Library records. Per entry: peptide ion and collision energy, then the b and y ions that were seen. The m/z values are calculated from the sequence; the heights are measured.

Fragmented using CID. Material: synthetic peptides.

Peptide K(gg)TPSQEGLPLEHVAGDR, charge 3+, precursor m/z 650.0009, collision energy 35
{327.67, 3} [y6(2+)]
{344.19, 15} [b2]
{347.17, 2} [y3]
{418.20, 7} [y4]
{421.70, 1} [b7(2+)]
{478.25, 2} [b8(2+)]
{497.26, 35} [y9(2+)]
{517.27, 5} [y5]
{526.77, 3} [b9(2+)]
{528.28, 1} [b4]
{553.80, 2} [y10(2+)]
{582.31, 7} [y11(2+)]
{583.31, 1} [b10(2+)]
{654.33, 2} [y6]
{710.86, 1} [y13(2+)]
{716.36, 2} [b12(2+)]
{754.38, 3} [y14(2+)]
{765.90, 5} [b13(2+)]
{783.37, 5} [y7]
{785.38, 2} [b6]
{801.42, 4} [b14(2+)]
{802.90, 100} [y15(2+)]
{842.40, 4} [b7]
{853.43, 5} [y16(2+)]
{887.44, 4} [b16(2+)]
{896.46, 2} [y8]
{955.48, 8} [b8]
{993.51, 18} [y9]
{1163.62, 2} [y11]

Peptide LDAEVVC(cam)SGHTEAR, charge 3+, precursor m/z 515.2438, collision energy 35
{175.12, 2} [y1]
{229.12, 13} [b2]
{246.16, 2} [y2]
{300.16, 4} [b3]
{335.67, 1} [y6(2+)]
{375.20, 2} [y3]
{379.18, 2} [y7(2+)]
{429.20, 7} [b4]
{459.20, 14} [y8(2+)]
{476.25, 5} [y4]
{508.73, 36} [y9(2+)]
{528.27, 4} [b5]
{558.27, 44} [y10(2+)]
{613.31, 3} [y5]
{622.79, 14} [y11(2+)]
{627.33, 3} [b6]
{649.79, 4} [b12(2+)]
{658.31, 100} [y12(2+)]
{670.33, 2} [y6]
{685.31, 2} [b13(2+)]
{715.82, 31} [y13(2+)]
{757.36, 2} [y7]
{787.37, 4} [b7]
{874.40, 1} [b8]
{931.42, 3} [b9]

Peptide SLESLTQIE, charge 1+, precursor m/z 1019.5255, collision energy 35
{389.20, 1} [y3]
{490.25, 7} [y4]
{530.28, 5} [b5]
{603.33, 2} [y5]
{631.33, 7} [b6]
{690.37, 10} [y6]
{759.39, 30} [b7]
{819.41, 6} [y7]
{872.47, 100} [b8]

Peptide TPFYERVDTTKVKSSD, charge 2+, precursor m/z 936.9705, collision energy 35
{346.18, 3} [b3]
{436.20, 20} [y4]
{490.75, 3} [y9(2+)]
{535.27, 5} [y5]
{540.28, 5} [y10(2+)]
{555.27, 1} [b9(2+)]
{605.79, 3} [b10(2+)]
{618.33, 11} [y11(2+)]
{638.28, 7} [b5]
{663.37, 9} [y6]
{669.84, 16} [b11(2+)]
{719.37, 50} [b12(2+)]
{764.41, 13} [y7]
{783.42, 38} [b13(2+)]
{794.38, 8} [b6]
{826.94, 16} [b14(2+)]
{837.92, 24} [y14(2+)]
{865.46, 28} [y8]
{870.45, 42} [b15(2+)]
{886.45, 9} [y15(2+)]
{893.45, 100} [b7]
{980.49, 4} [y9]
{1008.48, 33} [b8]
{1109.53, 7} [b9]
{1210.57, 12} [b10]
{1235.66, 9} [y11]
{1338.67, 21} [b11]
{1437.74, 18} [b12]

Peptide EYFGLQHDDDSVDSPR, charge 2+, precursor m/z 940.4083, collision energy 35
{272.17, 2} [y2]
{293.11, 1} [b2]
{359.20, 60} [y3]
{474.23, 9} [y4]
{497.20, 1} [b4]
{571.74, 9} [y10(2+)]
{573.30, 4} [y5]
{610.29, 4} [b5]
{635.77, 3} [y11(2+)]
{660.33, 63} [y6]
{692.31, 6} [y12(2+)]
{703.80, 1} [b12(2+)]
{720.82, 37} [y13(2+)]
{738.35, 4} [b6]
{775.36, 28} [y7]
{794.36, 68} [y14(2+)]
{875.40, 23} [b7]
{890.39, 31} [y8]
{990.43, 10} [b8]
{1005.41, 51} [y9]
{1105.46, 11} [b9]
{1142.47, 100} [y10]
{1220.49, 26} [b10]
{1270.53, 21} [y11]
{1307.52, 2} [b11]
{1383.61, 4} [y12]
{1406.59, 3} [b12]
{1440.64, 7} [y13]
{1521.61, 36} [b13]
{1587.70, 2} [y14]
{1608.64, 4} [b14]

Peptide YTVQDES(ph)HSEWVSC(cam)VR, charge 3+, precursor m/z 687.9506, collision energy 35
{261.13, 1} [y4(2+)]
{265.12, 14} [b2]
{274.19, 4} [y2]
{310.66, 3} [y5(2+)]
{364.19, 3} [b3]
{403.70, 15} [y6(2+)]
{434.22, 16} [y3]
{468.22, 3} [y7(2+)]
{492.25, 6} [b4]
{521.25, 100} [y4]
{564.21, 8} [b9(2+)]
{580.27, 15} [y9(2+)]
{607.27, 9} [b5]
{620.32, 91} [y5]
{628.73, 32} [b10(2+)]
{663.77, 23} [y10(2+)]
{721.77, 49} [b11(2+)]
{728.29, 6} [y11(2+)]
{771.30, 31} [b12(2+)]
{785.80, 27} [y12(2+)]
{806.40, 51} [y6]
{814.82, 3} [b13(2+)]
{849.83, 5} [y13(2+)]
{894.83, 3} [b14(2+)]
{899.37, 43} [y14(2+)]
{903.31, 2} [b7]
{935.44, 3} [y7]
{949.89, 21} [y15(2+)]
{1022.47, 4} [y8]
{1127.40, 1} [b9]
{1159.53, 1} [y9]
{1256.45, 12} [b10]
{1442.53, 2} [b11]

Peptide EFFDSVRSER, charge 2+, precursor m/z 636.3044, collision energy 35
{277.12, 2} [b2]
{304.16, 2} [y2]
{323.69, 1} [y5(2+)]
{367.20, 100} [y6(2+)]
{391.19, 10} [y3]
{424.71, 6} [y7(2+)]
{498.25, 7} [y8(2+)]
{539.21, 2} [b4]
{571.78, 59} [y9(2+)]
{626.25, 1} [b5]
{646.36, 2} [y5]
{733.40, 7} [y6]
{848.42, 2} [y7]
{881.42, 5} [b7]
{968.45, 2} [b8]
{1097.49, 26} [b9]

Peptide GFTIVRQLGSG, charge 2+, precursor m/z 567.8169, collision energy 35
{163.07, 2} [y2]
{205.10, 3} [b2]
{220.09, 17} [y3]
{306.14, 17} [b3]
{333.18, 5} [y4]
{401.73, 5} [b7(2+)]
{415.25, 5} [y8(2+)]
{419.23, 16} [b4]
{458.27, 21} [b8(2+)]
{461.24, 9} [y5]
{465.77, 24} [y9(2+)]
{486.78, 17} [b9(2+)]
{518.30, 19} [b5]
{530.30, 88} [b10(2+)]
{539.31, 29} [y10(2+)]
{617.34, 41} [y6]
{674.40, 17} [b6]
{716.40, 55} [y7]
{802.46, 21} [b7]
{829.49, 17} [y8]
{915.54, 100} [b8]
{930.54, 14} [y9]
{972.56, 34} [b9]

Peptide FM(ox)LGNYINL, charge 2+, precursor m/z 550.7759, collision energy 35
{246.14, 54} [y2]
{295.11, 2} [b2]
{359.23, 25} [y3]
{408.20, 12} [b3]
{465.22, 7} [b4]
{522.29, 100} [y4]
{579.26, 33} [b5]
{636.34, 5} [y5]
{693.36, 6} [y6]
{742.32, 39} [b6]
{806.44, 3} [y7]
{855.41, 92} [b7]
{969.45, 46} [b8]

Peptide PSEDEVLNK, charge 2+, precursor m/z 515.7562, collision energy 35
{147.11, 2} [y1]
{185.09, 19} [b2]
{261.16, 25} [y2]
{314.13, 10} [b3]
{374.24, 31} [y3]
{429.16, 46} [b4]
{473.31, 27} [y4]
{558.20, 15} [b5]
{602.35, 42} [y5]
{657.27, 23} [b6]
{717.38, 44} [y6]
{770.36, 19} [b7]
{846.42, 92} [y7]
{884.40, 35} [b8]
{933.45, 100} [y8]